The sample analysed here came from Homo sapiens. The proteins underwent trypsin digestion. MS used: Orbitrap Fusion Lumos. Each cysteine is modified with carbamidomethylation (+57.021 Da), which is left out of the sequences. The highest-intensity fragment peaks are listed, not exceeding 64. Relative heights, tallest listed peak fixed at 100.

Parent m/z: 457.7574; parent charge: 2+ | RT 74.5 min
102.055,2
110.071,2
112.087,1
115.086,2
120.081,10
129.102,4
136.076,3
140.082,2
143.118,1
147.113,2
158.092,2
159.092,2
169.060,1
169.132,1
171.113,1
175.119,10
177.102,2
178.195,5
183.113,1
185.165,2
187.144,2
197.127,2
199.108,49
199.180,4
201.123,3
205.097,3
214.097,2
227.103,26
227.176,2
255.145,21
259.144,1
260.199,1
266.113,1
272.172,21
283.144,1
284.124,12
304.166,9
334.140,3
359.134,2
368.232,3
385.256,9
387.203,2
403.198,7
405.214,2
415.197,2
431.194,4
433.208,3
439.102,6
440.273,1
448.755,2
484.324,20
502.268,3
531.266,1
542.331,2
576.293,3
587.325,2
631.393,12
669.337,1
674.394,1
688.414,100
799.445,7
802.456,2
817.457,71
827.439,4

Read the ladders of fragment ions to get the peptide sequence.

Given a precursor m/z of 457.7574 and a charge of 2+, the neutral mass equals 913.500 Da.

We read the y series from the C-terminus, starting from water plus a proton (19.018):
y1 175.119: +156.101 = R
y2 272.172: +97.053 = P
y3 385.256: +113.084 = L/I
y4 484.324: +99.068 = V
y5 631.393: +147.069 = F
y6 688.414: +57.021 = G
y7 817.457: +129.043 = E
Step from the final y ion to the whole peptide (MH+): 97.05 = P

b series, reading in from the N-terminus, initial value a proton (1.007):
b2 227.103: +226.096 = a gap consistent with E + P
b3 284.124: +57.021 = G
b4 431.194: +147.070 = F

Assigned peptide PEGFVIPR, theoretical mass 913.502 Da. The masses do not tell L from I, so that choice is not read from the ladders.

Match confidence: 0.99
Peak annotations:
imm E: 102.055
imm R-17: 112.087
imm F: 120.081
y1-17: 158.092
y1: 175.119
internal-GF-28: 177.102
a2: 199.108
internal-GF: 205.097
b2: 227.103
y2-17: 255.145
b3-18: 266.113
y2: 272.172
b3: 284.124
internal-GFV: 304.166
internal-EGF: 334.140
y3-17: 368.232
y3: 385.256
a4: 403.198
b4: 431.194
internal-EGFV: 433.208
p-18^2+: 448.755
y4: 484.324
y5: 631.393
y6: 688.414
y7-18: 799.445
y7: 817.457